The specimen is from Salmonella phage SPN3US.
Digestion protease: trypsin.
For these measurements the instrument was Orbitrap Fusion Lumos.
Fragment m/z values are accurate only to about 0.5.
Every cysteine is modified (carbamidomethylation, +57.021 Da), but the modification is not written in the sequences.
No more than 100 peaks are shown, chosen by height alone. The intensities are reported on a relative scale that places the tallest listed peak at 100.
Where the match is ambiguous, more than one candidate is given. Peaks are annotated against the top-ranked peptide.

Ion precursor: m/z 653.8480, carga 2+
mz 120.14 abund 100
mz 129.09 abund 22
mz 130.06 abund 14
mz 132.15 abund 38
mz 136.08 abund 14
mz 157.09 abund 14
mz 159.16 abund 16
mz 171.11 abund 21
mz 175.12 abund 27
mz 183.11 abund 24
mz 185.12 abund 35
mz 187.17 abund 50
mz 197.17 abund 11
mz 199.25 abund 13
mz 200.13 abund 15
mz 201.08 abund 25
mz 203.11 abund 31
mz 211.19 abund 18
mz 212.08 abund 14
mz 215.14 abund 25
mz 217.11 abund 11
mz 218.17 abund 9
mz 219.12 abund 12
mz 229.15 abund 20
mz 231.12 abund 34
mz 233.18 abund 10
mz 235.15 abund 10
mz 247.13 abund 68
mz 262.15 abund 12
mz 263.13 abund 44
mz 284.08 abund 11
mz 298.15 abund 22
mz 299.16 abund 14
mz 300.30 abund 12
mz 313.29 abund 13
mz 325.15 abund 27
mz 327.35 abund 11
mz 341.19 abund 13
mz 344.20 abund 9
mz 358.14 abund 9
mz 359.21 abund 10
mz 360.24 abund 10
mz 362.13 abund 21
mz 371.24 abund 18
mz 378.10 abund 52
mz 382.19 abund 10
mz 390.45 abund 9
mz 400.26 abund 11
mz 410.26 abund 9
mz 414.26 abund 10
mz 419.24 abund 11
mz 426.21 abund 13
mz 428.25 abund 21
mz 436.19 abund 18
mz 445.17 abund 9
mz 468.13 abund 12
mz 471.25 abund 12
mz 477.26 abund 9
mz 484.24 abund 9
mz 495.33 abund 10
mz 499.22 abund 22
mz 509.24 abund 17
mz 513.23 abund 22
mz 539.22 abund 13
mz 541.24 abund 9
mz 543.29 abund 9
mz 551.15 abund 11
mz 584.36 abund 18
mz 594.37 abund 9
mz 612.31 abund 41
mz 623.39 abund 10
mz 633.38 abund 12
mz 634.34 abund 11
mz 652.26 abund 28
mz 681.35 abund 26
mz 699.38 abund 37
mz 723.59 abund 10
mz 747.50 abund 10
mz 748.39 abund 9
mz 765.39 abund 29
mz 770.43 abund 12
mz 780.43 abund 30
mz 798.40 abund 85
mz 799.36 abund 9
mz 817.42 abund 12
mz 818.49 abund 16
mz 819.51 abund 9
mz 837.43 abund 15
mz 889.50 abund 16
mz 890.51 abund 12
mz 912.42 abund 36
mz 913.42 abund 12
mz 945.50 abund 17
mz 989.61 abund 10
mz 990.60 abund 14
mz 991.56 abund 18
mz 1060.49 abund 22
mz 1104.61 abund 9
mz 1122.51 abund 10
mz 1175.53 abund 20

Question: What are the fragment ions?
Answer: y1 (132.15), y2 (247.13), y3 (362.13), y4 (509.24), b3 (313.29), b4 (428.25), b5 (499.22), b6 (612.31), b7 (699.38), b8 (798.40), b9 (945.50), b10 (1060.49), b11 (1175.53), b4-H2O (410.26), b7-H2O (681.35), b8-H2O (780.43), a4 (400.26), a5 (471.25), immonium F (120.14), b8 13C (799.36)

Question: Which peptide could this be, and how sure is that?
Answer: KLADALSVFDDL - 98%

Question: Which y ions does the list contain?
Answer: y1, y2, y3 and y4.